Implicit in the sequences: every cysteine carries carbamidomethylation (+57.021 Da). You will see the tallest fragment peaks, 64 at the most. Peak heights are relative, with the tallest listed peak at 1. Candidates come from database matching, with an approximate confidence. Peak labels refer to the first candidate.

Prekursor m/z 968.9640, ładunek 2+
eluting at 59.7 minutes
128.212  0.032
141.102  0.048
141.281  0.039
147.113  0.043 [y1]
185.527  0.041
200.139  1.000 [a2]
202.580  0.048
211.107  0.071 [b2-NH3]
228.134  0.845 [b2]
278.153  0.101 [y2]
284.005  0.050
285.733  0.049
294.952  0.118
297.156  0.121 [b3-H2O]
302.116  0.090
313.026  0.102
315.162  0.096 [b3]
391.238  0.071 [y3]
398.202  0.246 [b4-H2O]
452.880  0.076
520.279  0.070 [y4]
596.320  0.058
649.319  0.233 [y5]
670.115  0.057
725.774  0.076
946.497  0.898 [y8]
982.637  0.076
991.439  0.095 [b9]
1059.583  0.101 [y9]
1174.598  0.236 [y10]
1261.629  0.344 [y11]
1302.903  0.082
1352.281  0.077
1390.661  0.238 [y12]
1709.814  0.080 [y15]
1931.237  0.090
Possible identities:
  NISTMESDLPTVEELMK (very strong)
Molecular formula: C81H137N19O31S2
Calculated mass: 1935.9169 Da
Precursor error: -1.8 ppm
Organism: Homo sapiens
Neutral mass: 1935.913 Da
Residues whose order the peaks leave open: N1-I2, T4-M5, P10-V12

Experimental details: Biological source: Homo sapiens. Digestion enzyme: trypsin. Fragmented using HCD.